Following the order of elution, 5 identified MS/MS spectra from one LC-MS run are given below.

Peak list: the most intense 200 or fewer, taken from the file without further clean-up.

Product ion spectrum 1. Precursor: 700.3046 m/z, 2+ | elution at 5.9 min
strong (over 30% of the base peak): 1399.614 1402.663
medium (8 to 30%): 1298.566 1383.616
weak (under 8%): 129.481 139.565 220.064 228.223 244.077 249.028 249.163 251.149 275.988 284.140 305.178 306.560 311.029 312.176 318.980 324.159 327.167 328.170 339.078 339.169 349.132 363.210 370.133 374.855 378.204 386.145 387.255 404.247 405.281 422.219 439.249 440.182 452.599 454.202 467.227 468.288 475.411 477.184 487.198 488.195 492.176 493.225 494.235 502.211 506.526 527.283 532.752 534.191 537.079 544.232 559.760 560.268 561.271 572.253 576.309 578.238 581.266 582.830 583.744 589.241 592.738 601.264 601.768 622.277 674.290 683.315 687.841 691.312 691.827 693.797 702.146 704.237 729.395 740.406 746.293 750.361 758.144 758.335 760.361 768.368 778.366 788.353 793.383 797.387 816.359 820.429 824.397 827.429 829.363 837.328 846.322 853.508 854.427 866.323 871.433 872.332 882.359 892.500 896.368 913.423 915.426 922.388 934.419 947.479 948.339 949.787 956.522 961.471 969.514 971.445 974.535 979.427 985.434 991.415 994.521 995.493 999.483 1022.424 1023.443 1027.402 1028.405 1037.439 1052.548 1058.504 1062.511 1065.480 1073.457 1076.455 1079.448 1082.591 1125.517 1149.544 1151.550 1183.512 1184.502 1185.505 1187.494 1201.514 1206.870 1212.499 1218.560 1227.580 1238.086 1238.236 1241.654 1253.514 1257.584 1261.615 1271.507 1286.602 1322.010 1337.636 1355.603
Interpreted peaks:
b3+	327.167
b3+ isotope	328.170
b7++	454.202
b4+	487.198
y5+	493.225
b10++	583.744
y10++	601.264
precursor-H2O++	691.312
y7+	750.361
y8+	913.423
b8+	1022.424
y9+	1073.457
b9+	1079.448
y10-H2O+	1183.512
y10+	1201.514
b11+	1253.514
y11+	1298.566
precursor+	1399.614
Ranked matches:
1. TPQC(cam)YKEDGSSK | 90%
Modifications: carbamidomethylation on C4
Matched intensity: 45%
Protein's organism: Mus musculus

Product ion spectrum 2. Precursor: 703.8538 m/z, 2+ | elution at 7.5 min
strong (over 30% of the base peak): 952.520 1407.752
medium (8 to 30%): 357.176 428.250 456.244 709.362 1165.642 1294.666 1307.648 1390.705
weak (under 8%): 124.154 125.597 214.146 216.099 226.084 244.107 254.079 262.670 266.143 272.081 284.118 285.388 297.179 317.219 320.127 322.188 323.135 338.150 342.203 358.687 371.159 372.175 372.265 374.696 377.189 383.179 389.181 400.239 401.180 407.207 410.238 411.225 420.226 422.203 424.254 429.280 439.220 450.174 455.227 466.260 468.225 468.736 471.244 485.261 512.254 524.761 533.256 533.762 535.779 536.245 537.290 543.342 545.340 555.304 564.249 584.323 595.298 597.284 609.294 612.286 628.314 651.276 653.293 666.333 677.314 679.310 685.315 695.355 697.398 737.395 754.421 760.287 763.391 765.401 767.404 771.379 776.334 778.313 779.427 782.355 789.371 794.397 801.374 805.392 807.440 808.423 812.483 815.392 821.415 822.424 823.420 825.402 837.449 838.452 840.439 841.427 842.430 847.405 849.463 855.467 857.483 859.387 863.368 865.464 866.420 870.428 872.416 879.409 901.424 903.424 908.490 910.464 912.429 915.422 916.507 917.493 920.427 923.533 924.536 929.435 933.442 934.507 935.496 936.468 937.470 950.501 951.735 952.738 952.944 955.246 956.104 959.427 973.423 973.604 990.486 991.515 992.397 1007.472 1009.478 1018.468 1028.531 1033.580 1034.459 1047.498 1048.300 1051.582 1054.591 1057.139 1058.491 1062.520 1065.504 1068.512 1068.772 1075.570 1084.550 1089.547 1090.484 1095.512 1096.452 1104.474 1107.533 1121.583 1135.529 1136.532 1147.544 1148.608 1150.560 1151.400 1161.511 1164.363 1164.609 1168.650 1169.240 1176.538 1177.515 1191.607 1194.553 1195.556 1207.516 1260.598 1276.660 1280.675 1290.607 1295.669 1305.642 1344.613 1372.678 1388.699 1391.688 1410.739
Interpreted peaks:
b3+	342.203
y8++	468.736
b4+	471.244
y9++	533.256
y4+	537.290
y5+	666.333
y6+	765.401
y7-NH3+	805.392
y7+	822.424
y7+ isotope	823.420
a8+	842.430
b8+	870.428
y8+	936.468
y8+ isotope	937.470
b9+	1007.472
y9-H2O+	1047.498
y9+	1065.504
b10+	1135.529
b10+ isotope	1136.532
y10-H2O+	1176.538
y10-NH3+	1177.515
y10+	1194.553
y10+ isotope	1195.556
y11-NH3+	1290.607
y11+	1307.648
Ranked matches:
1. VLEENGVEHQPR | 90%
Modifications: none
Matched intensity: 13%
Protein's organism: Mus musculus
Probable second peptide in the scan: IENVPTGPNNKPK (2+, m/z 704.38): b3+ 357.176, b4+ 456.244, y6+ 697.398, y7+ 754.421, b8+ 808.423, y8+ 855.467, y9+ 952.520, b11+ 1164.609, y11+ 1165.642

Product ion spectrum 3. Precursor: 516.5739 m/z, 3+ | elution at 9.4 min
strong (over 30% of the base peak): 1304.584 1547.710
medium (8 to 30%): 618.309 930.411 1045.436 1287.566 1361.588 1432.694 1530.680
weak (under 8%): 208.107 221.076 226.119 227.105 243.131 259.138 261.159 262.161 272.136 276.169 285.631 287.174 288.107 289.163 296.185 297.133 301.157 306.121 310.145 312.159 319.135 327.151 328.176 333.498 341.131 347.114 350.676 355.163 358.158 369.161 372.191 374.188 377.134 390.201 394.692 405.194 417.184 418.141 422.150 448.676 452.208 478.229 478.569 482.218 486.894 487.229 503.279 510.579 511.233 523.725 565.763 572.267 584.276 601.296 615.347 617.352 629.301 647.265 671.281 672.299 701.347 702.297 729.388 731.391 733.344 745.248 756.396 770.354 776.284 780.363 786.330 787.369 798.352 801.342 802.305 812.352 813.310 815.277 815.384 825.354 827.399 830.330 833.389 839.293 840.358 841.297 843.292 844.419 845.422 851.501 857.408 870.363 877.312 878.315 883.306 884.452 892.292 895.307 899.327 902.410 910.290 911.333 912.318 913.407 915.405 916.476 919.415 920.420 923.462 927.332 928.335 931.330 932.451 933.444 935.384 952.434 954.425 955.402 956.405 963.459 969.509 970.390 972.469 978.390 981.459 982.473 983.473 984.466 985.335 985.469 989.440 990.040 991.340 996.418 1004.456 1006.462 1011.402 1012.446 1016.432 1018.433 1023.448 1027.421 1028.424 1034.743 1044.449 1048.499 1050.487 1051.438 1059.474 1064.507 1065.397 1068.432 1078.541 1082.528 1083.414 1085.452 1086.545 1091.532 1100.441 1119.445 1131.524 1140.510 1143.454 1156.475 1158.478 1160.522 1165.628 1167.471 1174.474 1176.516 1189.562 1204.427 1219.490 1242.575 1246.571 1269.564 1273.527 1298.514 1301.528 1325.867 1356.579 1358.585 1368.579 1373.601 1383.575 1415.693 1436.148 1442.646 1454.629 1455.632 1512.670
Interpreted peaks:
b2-H2O+	226.119
b2-NH3+	227.105
y2+	261.159
y2+ isotope	262.161
y3-H2O+	372.191
y3+	390.201
y4+	503.279
precursor-H2O+++	510.579
y5-NH3+	601.296
y5+	618.309
b5+	629.301
y6+	733.344
b6-NH3+	798.352
b6+	815.384
y7-NH3+	902.410
y7+	919.415
y7+ isotope	920.420
b7+	930.411
y8-NH3+	1016.432
b8-H2O+	1027.421
b8-H2O+ isotope	1028.424
b8+	1045.436
b9-H2O+	1140.510
y9+	1189.562
b10-H2O+	1269.564
b10+	1287.566
y10+	1304.584
b11-H2O+	1383.575
y11+	1432.694
precursor+	1547.710
Ranked matches:
1. DKDRNWDDIENK | 99%
Modifications: none
Matched intensity: 54%
Protein's organism: Mus musculus

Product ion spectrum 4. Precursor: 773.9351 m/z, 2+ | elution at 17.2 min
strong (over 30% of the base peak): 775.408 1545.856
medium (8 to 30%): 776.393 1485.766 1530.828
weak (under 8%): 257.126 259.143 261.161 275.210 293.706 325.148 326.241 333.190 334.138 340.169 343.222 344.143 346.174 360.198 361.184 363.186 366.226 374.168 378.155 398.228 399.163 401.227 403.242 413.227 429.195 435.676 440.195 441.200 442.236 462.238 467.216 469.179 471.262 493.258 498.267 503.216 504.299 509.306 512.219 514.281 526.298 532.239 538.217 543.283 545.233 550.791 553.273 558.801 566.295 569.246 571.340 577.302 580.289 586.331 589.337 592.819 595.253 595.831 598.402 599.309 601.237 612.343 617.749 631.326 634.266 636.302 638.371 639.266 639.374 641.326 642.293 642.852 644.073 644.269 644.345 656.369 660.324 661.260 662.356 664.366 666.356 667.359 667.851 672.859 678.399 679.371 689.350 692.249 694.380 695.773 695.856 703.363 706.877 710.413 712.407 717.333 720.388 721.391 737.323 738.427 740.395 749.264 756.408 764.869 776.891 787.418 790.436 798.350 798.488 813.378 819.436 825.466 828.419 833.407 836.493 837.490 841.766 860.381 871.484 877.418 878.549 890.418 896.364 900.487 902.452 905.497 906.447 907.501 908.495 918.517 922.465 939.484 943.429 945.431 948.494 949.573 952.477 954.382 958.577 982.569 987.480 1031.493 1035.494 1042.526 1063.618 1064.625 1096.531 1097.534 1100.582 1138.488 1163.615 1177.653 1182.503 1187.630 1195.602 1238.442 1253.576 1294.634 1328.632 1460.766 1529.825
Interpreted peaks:
b3+	257.126
y2+	275.210
y4+	509.306
b6-H2O+	580.289
y10++	589.337
y12-NH3++	694.380
y6-NH3+	720.388
y6-NH3+ isotope	721.391
y13++	738.427
y7+	836.493
y8+	949.573
y9+	1063.618
y9+ isotope	1064.625
y10+	1177.653
Ranked matches:
1. AANLNNLVVEAYKK | 90%
Modifications: none
Matched intensity: 5%
Protein's organism: Mus musculus

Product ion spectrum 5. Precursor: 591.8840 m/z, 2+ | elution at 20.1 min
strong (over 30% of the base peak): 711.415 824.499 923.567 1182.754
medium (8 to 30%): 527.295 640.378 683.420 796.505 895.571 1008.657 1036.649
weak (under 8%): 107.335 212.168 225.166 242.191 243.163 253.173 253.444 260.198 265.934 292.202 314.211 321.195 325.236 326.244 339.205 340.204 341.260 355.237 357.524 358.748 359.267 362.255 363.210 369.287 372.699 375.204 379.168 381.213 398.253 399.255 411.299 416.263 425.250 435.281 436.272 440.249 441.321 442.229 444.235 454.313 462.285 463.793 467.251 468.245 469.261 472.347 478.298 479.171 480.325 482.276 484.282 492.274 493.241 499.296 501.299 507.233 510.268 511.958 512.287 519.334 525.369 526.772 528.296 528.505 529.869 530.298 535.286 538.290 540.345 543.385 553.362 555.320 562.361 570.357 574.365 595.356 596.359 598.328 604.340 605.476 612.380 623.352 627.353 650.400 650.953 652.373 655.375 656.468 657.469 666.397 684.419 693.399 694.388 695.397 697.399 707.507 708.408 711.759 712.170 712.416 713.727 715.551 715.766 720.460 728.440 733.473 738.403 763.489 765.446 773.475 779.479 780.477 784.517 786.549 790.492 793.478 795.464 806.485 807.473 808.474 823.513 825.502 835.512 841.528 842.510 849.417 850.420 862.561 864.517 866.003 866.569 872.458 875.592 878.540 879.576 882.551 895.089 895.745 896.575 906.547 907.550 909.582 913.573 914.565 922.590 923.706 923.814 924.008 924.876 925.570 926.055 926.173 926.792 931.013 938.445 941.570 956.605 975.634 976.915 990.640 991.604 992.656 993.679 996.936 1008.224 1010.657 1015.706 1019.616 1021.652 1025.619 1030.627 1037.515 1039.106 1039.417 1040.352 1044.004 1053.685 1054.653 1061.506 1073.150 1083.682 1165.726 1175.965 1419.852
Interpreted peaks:
y2+	260.198
internal LVL	326.244
y3+	359.267
b3+	398.253
b3+ isotope	399.255
internal QELA	442.229
b8++	462.285
y4+	472.347
a4+	499.296
b4-NH3+	510.268
b4+	527.295
b4+ isotope	528.296
y5+	543.385
a5+	612.380
b5-NH3+	623.352
b5+	640.378
y6+	656.468
y6+ isotope	657.469
a6+	683.420
a6+ isotope	684.419
b6-H2O+	693.399
b6-NH3+	694.388
b6-NH3+ isotope	695.397
b6+	711.415
b6+ isotope	712.416
a7+	796.505
b7-H2O+	806.485
b7-NH3+	807.473
b7-NH3+ isotope	808.474
b7+	824.499
b7+ isotope	825.502
y8-H2O+	895.571
y8-H2O+ isotope	896.575
b8-NH3+	906.547
b8-NH3+ isotope	907.550
y8+	913.573
b8+	923.567
y9-H2O+	1008.657
b9-NH3+	1019.616
b9+	1036.649
precursor+	1182.754
Ranked matches:
1. RLQELALVLK | 99%
Modifications: none
Matched intensity: 87%
Protein's organism: Mus musculus

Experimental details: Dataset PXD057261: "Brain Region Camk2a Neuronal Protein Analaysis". Sample origin: Mus musculus. Camk2a+ excitatory neurons in mice were labelled in vivo with a cell-type-specific BONCAT tool (mutant PheRS expressed under Camk2a-Cre), brain regions were dissected, and labelled nascent proteins were enriched and analysed by LC-MS. These runs compare cortex from a BONCAT transgenic mouse with a wild-type background control to identify labelled neuronal proteins. Conditions of this sample: extract: BONCAT-labelled protein enrichment (DBCO beads). The protease here was trypsin. Spectra were acquired on timsTOF Pro.